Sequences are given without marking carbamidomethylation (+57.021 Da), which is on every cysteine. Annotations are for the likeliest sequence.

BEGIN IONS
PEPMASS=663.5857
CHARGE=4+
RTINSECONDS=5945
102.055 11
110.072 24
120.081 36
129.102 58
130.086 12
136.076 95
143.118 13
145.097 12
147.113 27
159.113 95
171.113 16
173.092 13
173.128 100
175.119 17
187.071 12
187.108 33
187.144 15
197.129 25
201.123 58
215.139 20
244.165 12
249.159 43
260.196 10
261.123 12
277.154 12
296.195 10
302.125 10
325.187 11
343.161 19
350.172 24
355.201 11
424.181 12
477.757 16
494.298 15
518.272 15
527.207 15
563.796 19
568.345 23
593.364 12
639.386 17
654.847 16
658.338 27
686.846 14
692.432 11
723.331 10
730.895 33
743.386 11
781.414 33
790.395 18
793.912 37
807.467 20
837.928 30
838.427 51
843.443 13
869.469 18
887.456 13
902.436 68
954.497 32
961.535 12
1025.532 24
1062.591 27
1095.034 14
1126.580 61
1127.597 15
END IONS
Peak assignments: 147.113 y1 +K, 518.272 y4 +YHA, 902.436 y8, 686.846 y12^2, 743.386 y13^2 +L, 793.912 y14^2 +T, 843.443 y15^2 +V, 1095.034 y20^2, 187.108 b2 +SV, 350.172 b3 +Y, 129.102 y1-H2O, 130.086 y1-NH3, 201.123 y2-NH3, 1126.580 y10-NH3, 563.796 y10-NH3^2, 159.113 a2, 343.161 internal-LND, 102.055 imm. E, 110.072 imm. H, 136.076 imm. Y
Leading candidate: SVYIGEETSVTLNDLKPATDYHAK
Est. probability: 90%
Alternatives: none close
Mods: none
Formula: C117H183N29O41
Calculated monoisotopic mass: 2650.3126 Da
Mass error: +0.4 ppm
Explained intensity: 44%
Bond coverage: 10 of 23
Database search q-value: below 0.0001
Protein match: Fibronectin type-III domain-containing protein 3A (Fndc3a, Q8BX90)
Residues: 323-346
Measured neutral mass: 2650.314 Da
Residues the ladder does not order: S1-V2, G5-S9, N13-K16, P17-D20, Y21-A23

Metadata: Biological source: Mus musculus. Conditions of this sample: genotype: wild type; material: lung; extract: integral membrane fraction (carbonate-extracted); time: adult. Digestion was done with trypsin.